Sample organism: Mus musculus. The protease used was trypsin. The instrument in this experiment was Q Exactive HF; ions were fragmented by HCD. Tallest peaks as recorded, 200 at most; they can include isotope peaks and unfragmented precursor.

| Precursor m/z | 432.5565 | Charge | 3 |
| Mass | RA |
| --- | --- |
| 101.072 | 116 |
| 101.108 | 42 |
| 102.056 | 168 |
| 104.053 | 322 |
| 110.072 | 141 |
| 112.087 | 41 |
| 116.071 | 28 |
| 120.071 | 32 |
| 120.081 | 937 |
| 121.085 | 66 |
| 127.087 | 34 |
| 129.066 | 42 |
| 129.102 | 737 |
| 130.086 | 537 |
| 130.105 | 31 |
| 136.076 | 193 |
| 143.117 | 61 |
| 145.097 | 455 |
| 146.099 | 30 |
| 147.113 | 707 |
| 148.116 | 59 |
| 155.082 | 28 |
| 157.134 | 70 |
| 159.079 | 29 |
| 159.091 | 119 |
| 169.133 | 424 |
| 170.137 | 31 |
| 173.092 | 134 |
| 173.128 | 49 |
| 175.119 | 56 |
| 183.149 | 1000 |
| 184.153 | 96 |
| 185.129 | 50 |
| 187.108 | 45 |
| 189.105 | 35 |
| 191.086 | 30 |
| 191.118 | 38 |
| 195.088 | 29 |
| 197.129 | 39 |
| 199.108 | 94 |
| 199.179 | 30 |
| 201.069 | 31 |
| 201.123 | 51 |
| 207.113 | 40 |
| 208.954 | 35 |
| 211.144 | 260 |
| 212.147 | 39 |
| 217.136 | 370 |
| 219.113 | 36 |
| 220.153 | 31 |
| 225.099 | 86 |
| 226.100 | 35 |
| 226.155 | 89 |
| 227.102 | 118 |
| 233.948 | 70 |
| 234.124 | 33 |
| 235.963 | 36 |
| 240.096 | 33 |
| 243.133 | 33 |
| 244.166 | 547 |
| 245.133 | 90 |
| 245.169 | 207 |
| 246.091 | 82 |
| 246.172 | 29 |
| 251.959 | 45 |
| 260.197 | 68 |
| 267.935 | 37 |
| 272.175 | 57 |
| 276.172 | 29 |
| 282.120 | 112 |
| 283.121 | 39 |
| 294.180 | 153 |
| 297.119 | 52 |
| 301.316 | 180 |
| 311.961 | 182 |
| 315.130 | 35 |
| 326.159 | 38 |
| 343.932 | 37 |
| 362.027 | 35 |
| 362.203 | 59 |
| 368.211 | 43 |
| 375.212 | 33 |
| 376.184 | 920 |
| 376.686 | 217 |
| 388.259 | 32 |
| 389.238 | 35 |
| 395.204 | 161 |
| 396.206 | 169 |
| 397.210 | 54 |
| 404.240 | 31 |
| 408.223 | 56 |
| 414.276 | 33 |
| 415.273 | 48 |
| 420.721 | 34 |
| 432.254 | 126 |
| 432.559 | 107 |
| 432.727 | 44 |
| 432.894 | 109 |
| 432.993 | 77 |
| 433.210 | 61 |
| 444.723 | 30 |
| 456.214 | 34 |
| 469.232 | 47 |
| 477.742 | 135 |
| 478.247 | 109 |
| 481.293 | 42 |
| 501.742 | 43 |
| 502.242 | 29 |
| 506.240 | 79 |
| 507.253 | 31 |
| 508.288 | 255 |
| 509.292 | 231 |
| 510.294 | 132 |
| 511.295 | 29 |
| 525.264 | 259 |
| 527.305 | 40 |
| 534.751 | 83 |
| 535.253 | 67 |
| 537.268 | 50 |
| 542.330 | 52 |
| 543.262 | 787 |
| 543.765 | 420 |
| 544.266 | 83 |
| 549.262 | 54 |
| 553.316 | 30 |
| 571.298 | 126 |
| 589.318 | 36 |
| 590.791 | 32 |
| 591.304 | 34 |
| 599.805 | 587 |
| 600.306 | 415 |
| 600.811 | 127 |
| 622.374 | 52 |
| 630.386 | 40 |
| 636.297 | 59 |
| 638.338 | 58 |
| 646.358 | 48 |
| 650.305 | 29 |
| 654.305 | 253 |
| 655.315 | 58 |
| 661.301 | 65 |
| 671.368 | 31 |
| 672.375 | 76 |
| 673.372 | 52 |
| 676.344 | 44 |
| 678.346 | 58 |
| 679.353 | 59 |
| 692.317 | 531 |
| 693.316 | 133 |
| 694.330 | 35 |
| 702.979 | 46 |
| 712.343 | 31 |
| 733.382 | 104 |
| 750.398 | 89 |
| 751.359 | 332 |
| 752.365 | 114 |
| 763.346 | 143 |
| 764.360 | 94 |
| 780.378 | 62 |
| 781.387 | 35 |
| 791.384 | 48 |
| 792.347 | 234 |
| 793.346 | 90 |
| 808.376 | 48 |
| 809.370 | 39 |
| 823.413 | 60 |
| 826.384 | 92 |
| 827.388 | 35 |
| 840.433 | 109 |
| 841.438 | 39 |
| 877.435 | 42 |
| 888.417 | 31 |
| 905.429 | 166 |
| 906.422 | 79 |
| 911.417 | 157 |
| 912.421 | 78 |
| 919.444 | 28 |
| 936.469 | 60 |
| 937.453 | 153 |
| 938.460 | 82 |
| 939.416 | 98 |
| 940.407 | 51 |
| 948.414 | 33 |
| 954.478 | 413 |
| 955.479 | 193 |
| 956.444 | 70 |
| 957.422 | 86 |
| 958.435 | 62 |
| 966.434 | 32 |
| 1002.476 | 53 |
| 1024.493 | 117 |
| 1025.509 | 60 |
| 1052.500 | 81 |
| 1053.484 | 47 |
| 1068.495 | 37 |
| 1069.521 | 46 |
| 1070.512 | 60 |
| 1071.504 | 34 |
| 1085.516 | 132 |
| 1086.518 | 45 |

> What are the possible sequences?
PLMNFRENFK - almost certain, 99%

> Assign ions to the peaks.
- 101.11: immonium K
- 102.06: immonium E
- 104.05: immonium M
- 112.09: immonium R-NH3
- 120.08: immonium F
- 121.09: immonium F M+1
- 129.10: y(1)-H2O
- 130.09: y(1)-NH3
- 130.11: y(1)-H2O M+1
- 147.11: y(1)
- 148.12: y(1) M+1
- 183.15: a(2)
- 184.15: a(2) M+1
- 211.14: b(2)
- 212.15: b(2) M+1
- 276.17: y(2)-H2O
- 294.18: y(2)
- 408.22: y(3)
- 420.72: y(6) 2+
- 432.56: prec 3+
- 432.89: prec 3+ M+1
- 444.72: b(7) 2+
- 469.23: y(7)-NH3 2+
- 477.74: y(7) 2+
- 478.25: y(7) 2+ M+1
- 501.74: b(8) 2+
- 502.24: b(8) 2+ M+1
- 506.24: internal LMNF
- 534.75: y(8)-NH3 2+
- 535.25: y(8)-NH3 2+ M+1
- 537.27: y(4)
- 543.26: y(8) 2+
- 543.77: y(8) 2+ M+1
- 544.27: y(8) 2+ M+2
- 549.26: internal MNFR
- 590.79: y(9)-H2O 2+
- 599.81: y(9) 2+
- 600.31: y(9) 2+ M+1
- 600.81: y(9) 2+ M+2
- 676.34: y(5)-NH3
- 823.41: y(6)-NH3
- 840.43: y(6)
- 841.44: y(6) M+1
- 936.47: y(7)-H2O
- 937.45: y(7)-NH3
- 938.46: y(7)-NH3 M+1
- 954.48: y(7)
- 955.48: y(7) M+1
- 1002.48: b(8)
- 1068.50: y(8)-NH3
- 1085.52: y(8)
- 1086.52: y(8) M+1